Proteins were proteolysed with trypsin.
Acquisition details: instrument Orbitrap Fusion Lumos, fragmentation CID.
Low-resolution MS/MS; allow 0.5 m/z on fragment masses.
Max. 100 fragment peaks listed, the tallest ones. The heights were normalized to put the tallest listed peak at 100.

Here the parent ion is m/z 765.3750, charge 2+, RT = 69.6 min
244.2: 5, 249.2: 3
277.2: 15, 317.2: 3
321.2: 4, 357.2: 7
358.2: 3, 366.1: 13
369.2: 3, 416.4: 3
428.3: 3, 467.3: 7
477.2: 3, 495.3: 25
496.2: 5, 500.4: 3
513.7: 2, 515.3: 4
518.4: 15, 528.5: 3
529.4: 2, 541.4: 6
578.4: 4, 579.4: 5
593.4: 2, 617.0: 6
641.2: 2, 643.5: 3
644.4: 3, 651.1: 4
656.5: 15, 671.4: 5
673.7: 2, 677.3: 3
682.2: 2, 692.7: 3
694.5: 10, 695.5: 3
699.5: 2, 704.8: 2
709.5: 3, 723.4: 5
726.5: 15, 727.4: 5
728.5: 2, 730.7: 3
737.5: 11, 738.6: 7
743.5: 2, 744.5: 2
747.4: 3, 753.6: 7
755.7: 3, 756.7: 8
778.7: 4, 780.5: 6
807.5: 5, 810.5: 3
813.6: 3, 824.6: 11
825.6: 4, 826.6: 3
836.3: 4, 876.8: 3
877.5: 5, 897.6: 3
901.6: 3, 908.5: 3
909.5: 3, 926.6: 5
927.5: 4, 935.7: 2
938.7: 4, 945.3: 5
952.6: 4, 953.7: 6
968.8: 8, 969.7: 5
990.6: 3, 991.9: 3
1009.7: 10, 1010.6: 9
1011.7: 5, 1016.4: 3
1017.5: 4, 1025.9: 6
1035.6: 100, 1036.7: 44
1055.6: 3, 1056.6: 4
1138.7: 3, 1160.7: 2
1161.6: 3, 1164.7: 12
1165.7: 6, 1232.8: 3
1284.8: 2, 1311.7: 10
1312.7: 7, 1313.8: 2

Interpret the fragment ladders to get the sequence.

For the precursor at m/z 765.3750 in charge state 2+, the neutral mass is 1528.735 Da.

y series read C-terminus first; origin at water plus a proton (19.018):
y 317.2: +298.2 = a gap of unknown composition
y 416.4: +99.2 = V
y 579.4: +163.0 = Y
y 694.5: +115.1 = D
y 807.5: +113.0 = L/I
y 938.7: +131.2 = M
y 1035.6: +96.9 = P
y 1164.7: +129.1 = E
y 1311.7: +147.0 = F
Subtract the last y ion from the whole peptide (MH+): 218.0 = perhaps A + F, or A + M(+15.99), or M + S (order unknown)

b series (read from the N-terminus; start 1.007, a proton):
b 366.1: +365.1 = a gap of unknown composition
b 495.3: +129.2 = E
b 723.4: +228.1 = perhaps D + L/I, or E + V, or M + P, or N + N (order unknown)
b 836.3: +112.9 = L/I

From these steps alone: {218.0}FEPMLDYV{298.2}. Any L could be I.

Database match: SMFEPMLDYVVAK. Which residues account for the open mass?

218.0: SM, 218.073 by calculation
298.2: VAK, 298.200 by calculation
Calculated mass 1528.731 Da; observed 1528.735 Da.

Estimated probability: 99%
Ion assignments: 1035.6 is y9, 1036.7 is y9 isotope, 495.3 is b4, 518.4 is y9²⁺, 656.5 is y11²⁺, 366.1 is b3, 1164.7 is y10, 694.5 is y6, 1311.7 is y11, 467.3 is a4, 1165.7 is y10 isotope, 496.2 is b4 isotope, 579.4 is y5, 723.4 is b6, 807.5 is y7, 836.3 is b7, 938.7 is y8, 477.2 is b4-H2O, 695.5 is y6 isotope, 317.2 is y3, 416.4 is y4